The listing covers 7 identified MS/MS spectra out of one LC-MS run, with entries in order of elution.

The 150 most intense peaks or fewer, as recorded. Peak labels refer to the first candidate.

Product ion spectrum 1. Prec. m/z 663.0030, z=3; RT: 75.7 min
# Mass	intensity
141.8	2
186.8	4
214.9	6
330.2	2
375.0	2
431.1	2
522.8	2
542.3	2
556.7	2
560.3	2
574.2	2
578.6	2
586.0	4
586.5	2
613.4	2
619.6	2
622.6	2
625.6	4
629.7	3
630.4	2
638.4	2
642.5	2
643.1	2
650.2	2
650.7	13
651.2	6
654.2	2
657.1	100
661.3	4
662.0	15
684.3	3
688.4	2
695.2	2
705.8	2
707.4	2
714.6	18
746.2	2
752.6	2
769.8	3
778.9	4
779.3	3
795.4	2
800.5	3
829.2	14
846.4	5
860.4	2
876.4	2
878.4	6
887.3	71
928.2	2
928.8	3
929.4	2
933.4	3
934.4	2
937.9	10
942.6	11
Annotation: 330.2: b3 | 650.7: y10 2+ | 657.1: parent-H2O 3+ | 688.4: b6 | 714.6: y11 2+ | 778.9: y12 2+ | 829.2: y13 2+ | 887.3: y14 2+ | 937.9: y15 2+
Top hit: LTDTEQEQFQELHLQK (very high, 99%)
Observed mass: 1985.987 Da

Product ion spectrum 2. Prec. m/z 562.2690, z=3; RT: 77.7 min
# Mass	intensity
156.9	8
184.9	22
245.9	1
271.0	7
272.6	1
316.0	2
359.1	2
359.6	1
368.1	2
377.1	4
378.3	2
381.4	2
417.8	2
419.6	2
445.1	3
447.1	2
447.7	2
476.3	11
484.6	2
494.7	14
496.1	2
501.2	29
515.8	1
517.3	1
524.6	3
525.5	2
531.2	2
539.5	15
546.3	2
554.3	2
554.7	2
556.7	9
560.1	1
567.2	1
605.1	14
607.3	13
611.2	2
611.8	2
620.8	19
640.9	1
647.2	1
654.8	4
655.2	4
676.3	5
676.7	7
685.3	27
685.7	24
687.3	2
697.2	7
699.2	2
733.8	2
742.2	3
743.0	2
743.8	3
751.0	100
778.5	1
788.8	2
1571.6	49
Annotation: 377.1: y3 | 445.1: b4 | 476.3: y4 | 494.7: y9 2+ | 501.2: y13 3+ | 524.6: y14 3+ | 539.5: b10 2+ | 605.1: b11 2+ | 607.3: y5 | 620.8: y11 2+ | 655.2: b12 2+ | 676.3: y12-H2O 2+ | 685.3: y12 2+ | 697.2: b6 | 751.0: y13 2+ | 1571.6: y14
Top hit: IAMEDHPGVQMVMAR (very high, 99%)
Observed mass: 1683.785 Da

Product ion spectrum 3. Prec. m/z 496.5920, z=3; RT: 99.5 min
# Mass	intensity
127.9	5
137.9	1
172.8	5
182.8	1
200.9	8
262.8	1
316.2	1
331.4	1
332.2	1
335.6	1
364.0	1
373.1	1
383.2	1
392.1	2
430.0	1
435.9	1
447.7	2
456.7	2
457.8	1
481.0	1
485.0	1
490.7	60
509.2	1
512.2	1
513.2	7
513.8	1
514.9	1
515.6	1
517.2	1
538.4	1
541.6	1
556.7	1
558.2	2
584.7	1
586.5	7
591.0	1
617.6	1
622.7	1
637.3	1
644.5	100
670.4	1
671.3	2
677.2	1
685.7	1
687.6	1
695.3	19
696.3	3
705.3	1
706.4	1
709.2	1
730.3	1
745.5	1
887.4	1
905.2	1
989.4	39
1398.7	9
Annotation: 392.1: y7 2+ | 490.7: parent-H2O 3+ | 513.2: y9 2+ | 558.2: b5-H2O | 644.5: y11 2+ | 695.3: y12 2+
Top hit: VTDFLELSDHIAK (very high, 99%)
Observed mass: 1486.754 Da

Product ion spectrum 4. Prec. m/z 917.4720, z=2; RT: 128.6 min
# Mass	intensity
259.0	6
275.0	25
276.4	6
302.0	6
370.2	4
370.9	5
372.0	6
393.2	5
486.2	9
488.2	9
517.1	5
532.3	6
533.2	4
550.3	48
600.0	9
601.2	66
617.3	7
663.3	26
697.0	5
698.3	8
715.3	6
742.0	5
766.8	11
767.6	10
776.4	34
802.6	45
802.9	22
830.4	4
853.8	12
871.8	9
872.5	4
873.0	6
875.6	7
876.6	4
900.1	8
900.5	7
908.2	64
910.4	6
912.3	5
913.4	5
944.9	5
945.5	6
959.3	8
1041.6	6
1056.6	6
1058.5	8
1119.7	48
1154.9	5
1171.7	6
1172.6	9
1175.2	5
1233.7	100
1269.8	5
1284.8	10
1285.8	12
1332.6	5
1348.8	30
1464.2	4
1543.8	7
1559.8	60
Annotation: 275.0: y2 | 302.0: b3 | 486.2: b5 | 532.3: y4-H2O | 550.3: y4 | 601.2: b6 | 617.3: y10 2+ | 663.3: y5 | 698.3: b7-NH3 | 715.3: b7 | 766.8: y13 2+ | 776.4: y6 | 802.6: y14 2+ | 875.6: y7 | 876.6: y7 isotope | 908.2: parent-H2O 2+ | 959.3: b9 | 1041.6: b10-NH3 | 1058.5: b10 | 1119.7: y9 | 1171.7: b11 | 1233.7: y10 | 1284.8: b12 | 1348.8: y11 | 1559.8: b14
Top hit: MVAALDNPFVLIC(+57.02)DKK (very high, 99%)
Observed mass: 1832.929 Da

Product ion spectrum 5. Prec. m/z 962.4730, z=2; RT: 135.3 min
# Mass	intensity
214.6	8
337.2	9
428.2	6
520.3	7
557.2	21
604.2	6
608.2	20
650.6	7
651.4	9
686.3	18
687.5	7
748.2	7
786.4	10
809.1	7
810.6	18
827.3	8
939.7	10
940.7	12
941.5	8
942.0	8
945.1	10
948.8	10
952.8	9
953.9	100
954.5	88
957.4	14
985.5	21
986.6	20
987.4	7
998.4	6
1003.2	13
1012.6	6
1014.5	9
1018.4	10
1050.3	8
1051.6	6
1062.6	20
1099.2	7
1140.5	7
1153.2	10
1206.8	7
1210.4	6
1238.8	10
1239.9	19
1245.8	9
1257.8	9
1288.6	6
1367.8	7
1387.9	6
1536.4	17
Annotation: 428.2: b4 | 520.3: y4-NH3 | 557.2: b5 | 608.2: y5 | 686.3: b6 | 953.9: parent-H2O 2+ | 954.5: parent-NH3 2+ | 957.4: a9 | 985.5: b9 | 1288.6: a12 | 1367.8: y12
Top hit: AVTREEVAELFAATFNR (very high, 99%)
Observed mass: 1922.931 Da

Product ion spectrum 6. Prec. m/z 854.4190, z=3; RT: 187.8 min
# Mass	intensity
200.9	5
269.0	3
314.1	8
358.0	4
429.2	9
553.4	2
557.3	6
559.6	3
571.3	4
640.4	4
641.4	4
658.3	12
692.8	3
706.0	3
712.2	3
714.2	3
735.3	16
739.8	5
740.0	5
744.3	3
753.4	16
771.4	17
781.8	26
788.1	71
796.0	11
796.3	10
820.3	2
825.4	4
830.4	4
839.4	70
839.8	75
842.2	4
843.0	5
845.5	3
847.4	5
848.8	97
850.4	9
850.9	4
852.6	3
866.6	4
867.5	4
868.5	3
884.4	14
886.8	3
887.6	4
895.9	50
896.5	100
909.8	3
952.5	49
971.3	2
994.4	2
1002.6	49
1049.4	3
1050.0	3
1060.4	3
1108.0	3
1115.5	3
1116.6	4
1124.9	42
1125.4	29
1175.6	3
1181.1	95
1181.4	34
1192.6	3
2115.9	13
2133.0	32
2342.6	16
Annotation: 314.1: b3 | 429.2: b4 | 557.3: b5 | 571.3: y5-H2O | 640.4: b6-H2O | 641.4: b6-NH3 | 658.3: b6 | 739.8: y13 2+ | 753.4: b7-H2O | 771.4: b7 | 781.8: y21-H2O 3+ | 788.1: y21 3+ | 796.0: y14 2+ | 825.4: y22 3+ | 830.4: y15-H2O 2+ | 839.8: y15 2+ | 848.8: parent-H2O 3+ | 866.6: b8-H2O | 884.4: b8 | 886.8: y16-H2O 2+ | 895.9: y16 2+ | 952.5: y17 2+ | 1002.6: y18 2+ | 1060.4: b19 2+ | 1124.9: y20 2+ | 1181.1: y21 2+ | 2115.9: y19-NH3 | 2133.0: y19
Top hit: SLLDQTILSIDETLDEDAFHSAK (high, 90%)
Observed mass: 2560.235 Da

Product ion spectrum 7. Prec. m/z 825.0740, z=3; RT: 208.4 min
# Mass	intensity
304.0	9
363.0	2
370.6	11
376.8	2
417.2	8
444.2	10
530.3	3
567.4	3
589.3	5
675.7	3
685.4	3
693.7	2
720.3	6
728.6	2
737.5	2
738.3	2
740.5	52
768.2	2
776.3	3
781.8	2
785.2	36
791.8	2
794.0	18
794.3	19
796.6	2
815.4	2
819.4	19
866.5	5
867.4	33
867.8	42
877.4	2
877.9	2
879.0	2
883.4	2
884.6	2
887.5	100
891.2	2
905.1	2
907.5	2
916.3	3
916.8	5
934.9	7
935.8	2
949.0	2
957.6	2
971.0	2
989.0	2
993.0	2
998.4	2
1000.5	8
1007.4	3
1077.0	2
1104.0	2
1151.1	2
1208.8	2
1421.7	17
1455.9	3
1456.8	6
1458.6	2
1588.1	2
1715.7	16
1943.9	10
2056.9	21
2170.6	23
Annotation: 304.0: y2 | 370.6: y6 2+ | 417.2: y3 | 444.2: y7 2+ | 530.3: y4 | 589.3: b6 | 720.3: b7 | 737.5: b14 2+ | 740.5: y6 | 776.3: y13 2+ | 785.2: b15-H2O 2+ | 794.3: b15 2+ | 819.4: parent-H2O 3+ | 867.8: b16 2+ | 877.4: y15 2+ | 887.5: y7 | 993.0: y17 2+ | 1000.5: y8 | 1715.7: b16-H2O | 1943.9: b18 | 2056.9: b19
Top hit: YGGIVVMSDFTSESLFPLLLER (high, 90%)
Observed mass: 2472.200 Da

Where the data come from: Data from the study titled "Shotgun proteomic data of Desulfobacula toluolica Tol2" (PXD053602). Sample organism: Desulfobacula toluolica Tol2. The study compares proteomes of the sulfate-reducing bacterium Desulfobacula toluolica Tol2 grown on different organic substrates, as part of a comparative proteogenomic analysis of six Desulfobacteraceae members. Soluble proteins were analysed by gel-free shotgun proteomics for each substrate condition. The sample: strain: Tol2; material: cells. Proteins were digested with trypsin. Instrument = Bruker Daltonics amaZon series. MS2 resolution: low (0.5 m/z tolerance).